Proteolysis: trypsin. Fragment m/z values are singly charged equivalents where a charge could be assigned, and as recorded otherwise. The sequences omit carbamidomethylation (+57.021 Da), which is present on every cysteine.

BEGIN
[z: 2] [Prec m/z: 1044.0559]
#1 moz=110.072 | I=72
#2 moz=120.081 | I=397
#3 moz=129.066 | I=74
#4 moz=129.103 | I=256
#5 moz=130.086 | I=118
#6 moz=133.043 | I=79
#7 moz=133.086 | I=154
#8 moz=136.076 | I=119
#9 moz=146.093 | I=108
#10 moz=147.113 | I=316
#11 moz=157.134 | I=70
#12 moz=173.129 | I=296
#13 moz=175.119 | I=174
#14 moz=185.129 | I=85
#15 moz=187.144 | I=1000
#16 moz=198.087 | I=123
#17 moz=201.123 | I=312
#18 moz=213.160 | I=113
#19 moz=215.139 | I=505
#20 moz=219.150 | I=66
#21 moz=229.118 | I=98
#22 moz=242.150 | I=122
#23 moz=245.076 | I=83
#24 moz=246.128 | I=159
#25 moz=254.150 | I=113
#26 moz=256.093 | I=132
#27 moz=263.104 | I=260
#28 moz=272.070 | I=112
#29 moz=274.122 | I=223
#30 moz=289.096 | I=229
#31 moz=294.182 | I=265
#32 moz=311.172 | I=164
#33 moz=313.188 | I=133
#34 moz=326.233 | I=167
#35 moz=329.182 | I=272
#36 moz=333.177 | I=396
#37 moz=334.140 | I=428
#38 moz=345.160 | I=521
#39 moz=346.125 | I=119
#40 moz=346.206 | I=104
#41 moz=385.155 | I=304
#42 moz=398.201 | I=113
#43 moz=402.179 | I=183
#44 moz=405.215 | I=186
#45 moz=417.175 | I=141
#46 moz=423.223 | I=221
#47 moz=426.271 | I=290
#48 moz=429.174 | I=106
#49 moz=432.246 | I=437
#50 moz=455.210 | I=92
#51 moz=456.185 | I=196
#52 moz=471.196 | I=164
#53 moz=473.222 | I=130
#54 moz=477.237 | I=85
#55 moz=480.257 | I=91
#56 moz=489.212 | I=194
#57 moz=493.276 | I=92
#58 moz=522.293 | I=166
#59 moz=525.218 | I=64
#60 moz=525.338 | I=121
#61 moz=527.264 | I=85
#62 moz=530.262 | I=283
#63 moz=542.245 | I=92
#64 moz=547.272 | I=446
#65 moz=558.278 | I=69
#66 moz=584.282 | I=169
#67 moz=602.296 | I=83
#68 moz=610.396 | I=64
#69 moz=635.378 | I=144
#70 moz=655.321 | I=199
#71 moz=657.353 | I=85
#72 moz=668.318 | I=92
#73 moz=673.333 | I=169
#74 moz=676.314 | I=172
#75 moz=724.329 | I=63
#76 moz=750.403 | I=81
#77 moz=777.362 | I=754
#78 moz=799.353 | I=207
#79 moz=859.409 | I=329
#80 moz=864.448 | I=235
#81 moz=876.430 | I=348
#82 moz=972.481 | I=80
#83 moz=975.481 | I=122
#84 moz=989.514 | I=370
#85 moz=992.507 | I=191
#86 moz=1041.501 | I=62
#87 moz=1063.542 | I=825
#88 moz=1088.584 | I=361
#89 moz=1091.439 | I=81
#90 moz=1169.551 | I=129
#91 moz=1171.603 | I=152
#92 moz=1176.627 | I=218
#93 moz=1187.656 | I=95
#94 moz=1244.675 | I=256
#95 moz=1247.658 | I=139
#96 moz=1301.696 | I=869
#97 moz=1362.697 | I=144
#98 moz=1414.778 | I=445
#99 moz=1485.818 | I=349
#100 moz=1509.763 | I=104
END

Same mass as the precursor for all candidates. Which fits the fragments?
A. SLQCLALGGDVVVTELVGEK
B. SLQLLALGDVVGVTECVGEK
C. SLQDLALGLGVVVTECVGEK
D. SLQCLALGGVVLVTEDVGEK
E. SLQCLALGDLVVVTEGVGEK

D
Compare the matched b and y ions: 13 for A, 5 for B, 5 for C, 19 for D and 12 for E.

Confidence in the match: 99%
Fragment assignments: 147.113 = y1, 333.177 = y3, 432.246 = y4, 547.272 = y5, 676.314 = y6, 777.362 = y7, 876.430 = y8, 989.514 = y9, 1088.584 = y10, 1187.656 = y11, 1244.675 = y12, 1301.696 = y13, 1414.778 = y14, 1485.818 = y15, 201.123 = b2, 329.182 = b3, 489.212 = b4, 602.296 = b5, 673.333 = b6, 129.103 = y1-H2O, 130.086 = y1-NH3, 859.409 = y8-NH3, 972.481 = y9-NH3, 311.172 = b3-H2O, 584.282 = b5-H2O, 655.321 = b6-H2O, 173.129 = a2, 242.150 = internal-ALG, 313.188 = internal-GGVV, 345.160 = internal-CLA, 346.125 = internal-TED, 402.179 = internal-LQC, 133.043 = Imm-C(cam)